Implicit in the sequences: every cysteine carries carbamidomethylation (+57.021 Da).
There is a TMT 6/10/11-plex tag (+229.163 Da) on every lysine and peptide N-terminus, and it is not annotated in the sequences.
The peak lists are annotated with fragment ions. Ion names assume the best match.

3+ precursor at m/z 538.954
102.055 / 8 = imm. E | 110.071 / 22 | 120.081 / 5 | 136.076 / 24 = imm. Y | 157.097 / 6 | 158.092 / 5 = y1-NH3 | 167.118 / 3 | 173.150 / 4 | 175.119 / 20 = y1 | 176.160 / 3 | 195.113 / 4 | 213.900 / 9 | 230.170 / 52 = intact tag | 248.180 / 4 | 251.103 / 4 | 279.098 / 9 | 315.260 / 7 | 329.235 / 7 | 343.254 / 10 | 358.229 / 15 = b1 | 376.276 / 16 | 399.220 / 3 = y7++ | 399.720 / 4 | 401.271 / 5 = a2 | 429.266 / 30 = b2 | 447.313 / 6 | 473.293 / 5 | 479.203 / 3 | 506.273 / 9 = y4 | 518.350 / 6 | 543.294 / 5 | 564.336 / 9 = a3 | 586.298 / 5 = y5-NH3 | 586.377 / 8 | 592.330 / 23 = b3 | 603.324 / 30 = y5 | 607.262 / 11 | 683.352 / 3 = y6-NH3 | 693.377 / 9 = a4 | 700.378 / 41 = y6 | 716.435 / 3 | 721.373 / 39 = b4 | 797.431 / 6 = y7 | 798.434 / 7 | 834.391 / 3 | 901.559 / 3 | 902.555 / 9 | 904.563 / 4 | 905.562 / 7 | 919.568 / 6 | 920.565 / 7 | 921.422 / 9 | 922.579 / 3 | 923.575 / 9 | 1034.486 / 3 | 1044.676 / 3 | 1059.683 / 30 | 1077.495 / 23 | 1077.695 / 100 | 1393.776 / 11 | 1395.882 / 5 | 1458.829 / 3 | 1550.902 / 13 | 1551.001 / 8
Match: QAYEPPPPPAYR
Confidence: very high
Mods: only the fixed ones
Molecular formula: C73[13C]4H112N17[15N]O20
Share of listed intensity explained: 44%
Bonds covered: 9 of 11
Source protein: Thyroid receptor-interacting protein 6 (TRIP6, Q15654)
Residues: 121-132
Precursor neutral mass: 1613.840 Da
Stretches of unproven order: P9-Y11

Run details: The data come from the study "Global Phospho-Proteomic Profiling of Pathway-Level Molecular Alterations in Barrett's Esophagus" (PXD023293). Organism(s): Homo sapiens. Conditions of this sample: material: esophageal biopsy; multiplexed: Barrett's esophagus, paired adjacent normal and non-Barrett's control biopsies. Protease: trypsin. Acquisition instrument: Q Exactive HF-X. Fragments with a clear isotope pattern were recalculated as singly charged ions.